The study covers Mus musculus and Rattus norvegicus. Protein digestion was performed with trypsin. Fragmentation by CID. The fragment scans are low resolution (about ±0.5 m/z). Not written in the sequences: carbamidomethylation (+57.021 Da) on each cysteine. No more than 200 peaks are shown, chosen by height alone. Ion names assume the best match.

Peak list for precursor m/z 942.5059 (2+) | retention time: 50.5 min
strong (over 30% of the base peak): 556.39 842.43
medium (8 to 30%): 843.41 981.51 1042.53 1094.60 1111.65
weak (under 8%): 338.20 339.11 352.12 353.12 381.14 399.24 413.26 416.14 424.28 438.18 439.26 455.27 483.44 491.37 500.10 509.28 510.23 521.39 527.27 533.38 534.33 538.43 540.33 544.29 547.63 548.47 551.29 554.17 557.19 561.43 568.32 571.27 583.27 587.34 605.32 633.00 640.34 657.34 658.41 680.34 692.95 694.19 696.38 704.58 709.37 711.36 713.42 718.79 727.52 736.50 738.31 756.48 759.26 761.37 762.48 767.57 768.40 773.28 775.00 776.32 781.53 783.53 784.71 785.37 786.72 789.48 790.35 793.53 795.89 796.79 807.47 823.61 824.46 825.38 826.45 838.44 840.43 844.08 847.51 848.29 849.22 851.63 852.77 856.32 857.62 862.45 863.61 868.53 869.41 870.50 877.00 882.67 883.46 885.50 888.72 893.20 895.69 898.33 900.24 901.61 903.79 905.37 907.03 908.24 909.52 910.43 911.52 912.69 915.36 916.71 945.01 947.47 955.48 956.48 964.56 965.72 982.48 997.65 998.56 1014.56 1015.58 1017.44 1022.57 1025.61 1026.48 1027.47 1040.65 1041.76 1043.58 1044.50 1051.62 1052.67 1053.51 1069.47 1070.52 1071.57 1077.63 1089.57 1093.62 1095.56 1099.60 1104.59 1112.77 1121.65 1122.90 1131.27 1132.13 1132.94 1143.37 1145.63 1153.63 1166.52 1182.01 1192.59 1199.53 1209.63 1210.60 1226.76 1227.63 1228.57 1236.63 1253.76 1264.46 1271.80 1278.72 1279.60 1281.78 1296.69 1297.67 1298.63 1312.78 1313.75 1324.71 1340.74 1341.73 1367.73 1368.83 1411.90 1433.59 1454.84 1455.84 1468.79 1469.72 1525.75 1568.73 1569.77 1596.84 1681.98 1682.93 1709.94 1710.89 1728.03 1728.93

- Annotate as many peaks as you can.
  - 544.29: y4
- 657.34: y5 +L
- 785.37: y6 +Q
- 842.43: y7 +G
- 998.56: y8 +R
- 1111.65: y9 +L
- 556.39: y9++
- 1042.53: b10
- 1227.63: b12 +GQ
- 1340.74: b13 +L
- 1468.79: b14 +Q
- 1596.84: b15 +Q
- 1709.94: b16 +L
- 399.24: y3-NH3
- 527.27: y4-NH3
- 768.40: y6-NH3
- 824.46: y7-H2O
- 981.51: y8-NH3
- 1094.60: y9-NH3
- 1296.69: y11-NH3
- 1367.73: y12-NH3
- 1454.84: y13-NH3
- 1014.56: a10
- 658.41: y5 13C
- 843.41: y7 13C
- 982.48: y8-NH3 13C
- 1043.58: b10 13C
- 1095.56: y9-NH3 13C
- 1112.77: y9 13C
- 1228.57: b12 13C
- 1297.67: y11-NH3 13C
- 1341.73: b13 13C
- 1368.83: y12-NH3 13C
- 1455.84: y13-NH3 13C
- 1469.72: b14 13C
- 1710.89: b16 13C

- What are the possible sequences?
  * GLQNSASDLRGQLQQLR (0.99)

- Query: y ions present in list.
  y4, y5, y6, y7, y8 and y9.

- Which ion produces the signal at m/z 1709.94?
  The peak at m/z 1709.94 belongs to b16, i.e. the first 16 residues (GLQNSASDLRGQLQQL), charge 1+.